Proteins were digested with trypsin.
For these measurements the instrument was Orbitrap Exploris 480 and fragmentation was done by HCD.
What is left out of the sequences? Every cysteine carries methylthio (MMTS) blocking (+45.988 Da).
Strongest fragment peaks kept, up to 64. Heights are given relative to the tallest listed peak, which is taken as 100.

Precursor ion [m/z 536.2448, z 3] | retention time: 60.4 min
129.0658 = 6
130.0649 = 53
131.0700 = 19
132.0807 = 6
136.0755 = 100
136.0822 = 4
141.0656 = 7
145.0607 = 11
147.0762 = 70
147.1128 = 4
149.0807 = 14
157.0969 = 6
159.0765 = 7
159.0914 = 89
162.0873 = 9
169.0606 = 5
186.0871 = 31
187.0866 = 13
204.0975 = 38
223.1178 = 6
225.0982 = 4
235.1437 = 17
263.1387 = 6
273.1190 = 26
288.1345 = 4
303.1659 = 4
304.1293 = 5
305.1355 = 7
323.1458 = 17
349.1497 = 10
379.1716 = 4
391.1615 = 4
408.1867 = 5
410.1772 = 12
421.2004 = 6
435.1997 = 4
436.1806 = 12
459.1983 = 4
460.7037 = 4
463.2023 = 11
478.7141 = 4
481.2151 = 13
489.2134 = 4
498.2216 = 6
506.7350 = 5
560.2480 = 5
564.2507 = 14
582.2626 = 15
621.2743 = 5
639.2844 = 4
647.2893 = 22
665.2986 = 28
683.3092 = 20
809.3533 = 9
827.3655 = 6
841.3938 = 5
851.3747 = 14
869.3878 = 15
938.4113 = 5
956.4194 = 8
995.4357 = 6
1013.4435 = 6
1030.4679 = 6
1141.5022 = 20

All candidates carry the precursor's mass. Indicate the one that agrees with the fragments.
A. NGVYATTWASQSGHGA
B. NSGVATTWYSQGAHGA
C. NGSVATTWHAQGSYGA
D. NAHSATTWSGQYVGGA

D (NAHSATTWSGQYVGGA). Ion types: b and y; matched: 1 for A, 1 for B, 2 for C and 15 for D.

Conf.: near certain, 99%
Peak annotations:
129.0658,y2-H2O
136.0755,Y immonium
141.0656,SA-H2O internal
145.0607,SG internal
147.0762,y2
157.0969,VG internal
159.0765,SA internal
159.0914,W immonium
169.0606,b2-NH3
186.0871,b2
204.0975,y3
225.0982,HS internal
235.1437,YV-CO internal
263.1387,YV internal
273.1190,SGQ internal
288.1345,TW internal
303.1659,y4
305.1355,b3-H2O
323.1458,b3
349.1497,GQY internal
410.1772,b4
435.1997,b8++
436.1806,SGQY internal
459.1983,WSGQ internal
463.2023,b5-H2O
478.7141,b9++
481.2151,b5
498.2216,b10-H2O++
564.2507,b6-H2O
582.2626,b6
665.2986,b7-H2O
683.3092,b7
841.3938,a8
851.3747,b8-H2O
869.3878,b8
938.4113,b9-H2O
956.4194,b9
995.4357,b10-H2O
1013.4435,b10
1141.5022,b11